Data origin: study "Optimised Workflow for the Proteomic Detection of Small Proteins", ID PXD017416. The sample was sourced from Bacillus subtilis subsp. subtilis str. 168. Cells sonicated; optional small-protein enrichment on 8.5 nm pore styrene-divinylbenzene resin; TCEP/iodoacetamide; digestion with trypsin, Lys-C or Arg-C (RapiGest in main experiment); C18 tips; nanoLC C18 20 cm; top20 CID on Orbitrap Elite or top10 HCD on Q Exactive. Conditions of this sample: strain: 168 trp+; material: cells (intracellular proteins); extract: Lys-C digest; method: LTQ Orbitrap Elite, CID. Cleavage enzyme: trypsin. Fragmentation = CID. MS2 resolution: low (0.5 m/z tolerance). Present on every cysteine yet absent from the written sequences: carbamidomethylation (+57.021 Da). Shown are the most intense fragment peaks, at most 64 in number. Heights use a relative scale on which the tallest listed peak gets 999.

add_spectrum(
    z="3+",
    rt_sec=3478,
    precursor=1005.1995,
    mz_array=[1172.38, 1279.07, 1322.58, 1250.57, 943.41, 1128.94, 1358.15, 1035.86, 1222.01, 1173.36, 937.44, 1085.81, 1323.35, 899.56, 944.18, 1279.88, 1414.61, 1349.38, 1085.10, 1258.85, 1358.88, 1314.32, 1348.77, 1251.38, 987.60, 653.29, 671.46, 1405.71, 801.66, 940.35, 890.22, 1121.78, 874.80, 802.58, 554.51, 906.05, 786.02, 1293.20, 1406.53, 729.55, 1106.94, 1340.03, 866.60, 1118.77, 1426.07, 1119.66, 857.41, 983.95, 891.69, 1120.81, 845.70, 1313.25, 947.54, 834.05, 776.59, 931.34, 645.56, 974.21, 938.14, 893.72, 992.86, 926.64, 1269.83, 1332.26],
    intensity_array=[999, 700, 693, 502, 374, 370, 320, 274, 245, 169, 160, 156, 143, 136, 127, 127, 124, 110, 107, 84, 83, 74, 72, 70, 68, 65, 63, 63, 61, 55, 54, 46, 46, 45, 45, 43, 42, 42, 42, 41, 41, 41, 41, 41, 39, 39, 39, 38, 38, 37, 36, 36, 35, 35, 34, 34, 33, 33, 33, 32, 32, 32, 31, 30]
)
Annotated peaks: y7 645.56, y9 +GV 801.66, y11 +AD 987.60, y16++ 786.02, y21++ 1035.86, y22++ +V 1085.10, y23++ +S 1128.94, y24++ +S 1172.38, y25++ +V 1222.01, y26++ +G 1250.57, y27++ +G 1279.07, y28++ +S 1322.58, y29++ +A 1358.15, y30++ +I 1414.61, y30+++ 943.41, b8 671.46, b29++ 1349.38, y10-NH3 or y29-H2O+++ 899.56
Best hit: SVIASGGVSSVADLEALARNEADGVSGAIIGK
Chance of being right: 0.99
Other possibilities: none
Elemental formula: C127H217N37O47; Monoisotopic mass: 3012.5728 Da; Error: +1.3 ppm; Intensity explained: 66%; Backbone bonds with an ion: 15 of 31; From protein: 1-(5-phosphoribosyl)-5-[(5-phosphoribosylamino)methylideneamino] imidazole-4-carboxamide isomerase (hisA, O35006); Species: Bacillus subtilis; Observed mass: 3012.577 Da; Residues the ladder does not order: S1-V2, A12-A16, L17-E21, A22-D23, G24-V25, S26-I29, I30-K32